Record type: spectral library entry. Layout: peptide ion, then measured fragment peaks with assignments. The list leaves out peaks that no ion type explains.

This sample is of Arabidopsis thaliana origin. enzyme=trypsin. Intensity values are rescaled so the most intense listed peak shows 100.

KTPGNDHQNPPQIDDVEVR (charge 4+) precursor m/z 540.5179
175.119 12 y1
212.139 15 b2-H2O
226.119 8 PQ internal
230.150 9 b2
274.187 21 y2
323.171 16 PPQ internal
403.230 37 y3
487.727 8 b9-H2O^2
488.222 12 b9-NH3^2
496.731 100 b9^2
502.298 28 y4
545.258 42 b10^2
593.784 21 b11^2
617.326 51 y5
648.808 9 b12-H2O^2
649.295 11 b12-NH3^2
657.813 62 b12^2
714.349 10 b13^2
732.352 94 y6
845.435 44 y7
992.454 16 b9
Certainty: firm

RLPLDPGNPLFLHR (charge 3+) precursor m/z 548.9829
155.081 4 PG internal
175.118 9 y1
183.149 12 LP-CO internal
211.143 10 LP internal
269.124 21 PGN internal
270.192 5 b2
312.177 7 y2
324.228 3 LPL internal
391.737 42 y6^2
425.262 14 y3
432.240 11 b8^2
448.759 5 y7^2
480.329 8 b4
480.767 5 b9^2
517.285 6 y9-NH3^2
525.796 23 y9^2
528.794 4 b10-NH3^2
543.308 12 precursor-NH3^3
543.642 13 precursor-NH3^3 13C
572.330 56 y4
595.356 100 b5
685.415 19 y5
749.430 27 b7
782.467 61 y6
835.480 5 a8
846.450 3 b8-NH3
863.473 53 b8
896.512 5 y7
953.528 5 y8
Certainty: firm